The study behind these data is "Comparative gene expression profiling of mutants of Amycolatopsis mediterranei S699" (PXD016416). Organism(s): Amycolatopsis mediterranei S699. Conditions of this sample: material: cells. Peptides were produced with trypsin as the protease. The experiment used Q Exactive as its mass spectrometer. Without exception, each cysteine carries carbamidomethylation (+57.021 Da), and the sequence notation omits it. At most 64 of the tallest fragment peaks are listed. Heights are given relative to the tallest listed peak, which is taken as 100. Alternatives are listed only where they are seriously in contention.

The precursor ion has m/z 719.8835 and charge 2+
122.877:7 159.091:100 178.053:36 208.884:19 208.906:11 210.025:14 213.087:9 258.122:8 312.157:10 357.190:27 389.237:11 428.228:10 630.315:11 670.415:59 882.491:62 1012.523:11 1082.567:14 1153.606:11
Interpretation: GLWAEPDPALLEK (90%)
Theoretical neutral mass: 1437.7504 Da
Precursor error: +1.4 ppm
Share of listed intensity explained: 70%
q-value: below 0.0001
Annotation: imm W (159.091), y8 (882.491), y6 (670.415), b3 (357.190), y10 (1082.567), y3 (389.237), b4 (428.228), int(PD) (213.087), int(WA) (258.122)